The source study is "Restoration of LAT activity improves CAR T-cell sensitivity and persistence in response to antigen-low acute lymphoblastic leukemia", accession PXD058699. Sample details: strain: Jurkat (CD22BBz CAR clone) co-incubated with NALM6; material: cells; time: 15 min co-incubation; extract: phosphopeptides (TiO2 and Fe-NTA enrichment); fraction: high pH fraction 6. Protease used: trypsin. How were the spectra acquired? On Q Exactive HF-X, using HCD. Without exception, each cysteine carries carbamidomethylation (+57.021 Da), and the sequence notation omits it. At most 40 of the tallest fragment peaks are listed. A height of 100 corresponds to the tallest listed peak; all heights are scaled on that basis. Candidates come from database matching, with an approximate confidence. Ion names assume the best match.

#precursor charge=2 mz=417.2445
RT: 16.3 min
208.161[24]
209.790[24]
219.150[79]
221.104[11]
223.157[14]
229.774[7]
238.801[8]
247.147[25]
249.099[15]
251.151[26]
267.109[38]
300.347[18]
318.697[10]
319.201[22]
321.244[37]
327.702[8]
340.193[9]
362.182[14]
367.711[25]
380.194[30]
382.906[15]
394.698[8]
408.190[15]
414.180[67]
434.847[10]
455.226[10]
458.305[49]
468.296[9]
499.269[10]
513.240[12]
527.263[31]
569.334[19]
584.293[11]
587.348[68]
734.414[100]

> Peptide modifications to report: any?
Affirmative: a SILAC label on K7.

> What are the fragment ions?
208.161 y2+
321.244 y3+
458.305 y4+
587.348 y5+
734.414 y6+
367.711 y6++
247.147 b2+
569.334 y5-H2O+
219.150 a2+
223.157 internal-HI-CO
249.099 internal-EH-H2O
251.151 internal-HI
267.109 internal-EH
362.182 internal-EHI-H2O
380.194 internal-EHI
414.180 internal-FEH
527.263 internal-FEHI

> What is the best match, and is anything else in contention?
VFEHIGK(+4.03), very high

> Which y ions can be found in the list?
y2, y3, y4, y5 and y6.

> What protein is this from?
Catalase (CAT, P04040), residues 99 to 105; it is shared, with other genes numbering 1.

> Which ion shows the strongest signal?
The peak at m/z 734.414 is assigned to y6+, which represents the last 6 residues (FEHIGK), charge 1+.